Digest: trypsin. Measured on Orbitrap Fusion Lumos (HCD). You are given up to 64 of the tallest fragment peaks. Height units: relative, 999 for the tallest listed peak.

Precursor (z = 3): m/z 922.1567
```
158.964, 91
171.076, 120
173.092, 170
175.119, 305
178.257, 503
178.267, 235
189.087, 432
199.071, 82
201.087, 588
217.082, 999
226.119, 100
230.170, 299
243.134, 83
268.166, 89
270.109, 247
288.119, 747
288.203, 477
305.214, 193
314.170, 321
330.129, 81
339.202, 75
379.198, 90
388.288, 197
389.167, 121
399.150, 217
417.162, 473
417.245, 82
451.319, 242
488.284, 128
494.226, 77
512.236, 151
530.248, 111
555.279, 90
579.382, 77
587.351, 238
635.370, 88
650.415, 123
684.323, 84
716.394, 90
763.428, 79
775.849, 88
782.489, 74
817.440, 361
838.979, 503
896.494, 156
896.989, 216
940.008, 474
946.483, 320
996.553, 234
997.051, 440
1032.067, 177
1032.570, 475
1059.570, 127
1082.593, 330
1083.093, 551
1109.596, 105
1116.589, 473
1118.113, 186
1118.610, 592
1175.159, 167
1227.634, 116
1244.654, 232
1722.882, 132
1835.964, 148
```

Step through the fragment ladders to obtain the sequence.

Converting the precursor at m/z 922.1567 (3+) to neutral mass gives 2763.448 Da.

y-ion ladder, read starting at the C-terminus, from H2O plus a proton (19.018):
y1 175.119: +156.101 = R
y2 288.203: +113.084 = L/I
y3 417.245: +129.042 = E
y4 488.284: +71.039 = A
y5 587.351: +99.067 = V
y6 716.394: +129.043 = E
y7 817.440: +101.046 = T
y8 946.483: +129.043 = E
y9 1059.570: +113.087 = L/I
y10 1116.589: +57.019 = G
y11 1244.654: +128.065 = Q
Intact peptide (MH+) less the final y ion: 1519.80 = a gap that this step does not resolve

The b series is read from the N-terminus and starts from a proton (1.007):
b2 217.082: +216.075 = perhaps D + T, or E + S (order unknown)
b3 288.119: +71.037 = A
b4 417.162: +129.043 = E
b5 530.248: +113.086 = L/I

From b 530.248, y 1244.654 and the neutral mass: 990.56 = a gap that this step does not resolve

Putting the steps together: [216.075 Da]AEL[990.56 Da]QGLETEVAELR. This is not a full sequence. Mass does not tell L from I, so L stands for either.

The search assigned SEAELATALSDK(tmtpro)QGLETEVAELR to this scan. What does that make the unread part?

- SE: calculated 216.075, observed 216.075
- ATALSDK(tmtpro): calculated 990.567, observed 990.56
Total: 2763.446 Da calculated, 2763.448 Da from the precursor.

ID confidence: 99%
Assigned peaks: int(AT) (173.092); y1 (175.119); a2 (189.087); b2-H2O (199.071); int(EA) (201.087); b2 (217.082); int(EL) (243.134); b3-H2O (270.109); b3 (288.119); y2 (288.203); whole tag (305.214); int(AEL) (314.170); int(EAE) (330.129); a4 (389.167); b4-H2O (399.150); b4 (417.162); y3 (417.245); y4 (488.284); b5-H2O (512.236); b5 (530.248); y5 (587.351); int(SDK(tmtpro)) (635.370); b7-H2O (684.323); y6 (716.394); int(SDK(tmtpro)Q) (763.428); y7 (817.440); y12^2+ (838.979); y13^2+ (896.494); y13^2+ isotope (896.989); y14^2+ (940.008); y8 (946.483); y15^2+ (996.553); y15^2+ isotope (997.051); y16^2+ (1032.067); y9 (1059.570); y17^2+ (1082.593); y17^2+ isotope (1083.093); y18-NH3^2+ (1109.596); y10 (1116.589); y18^2+ (1118.113); y11 (1244.654)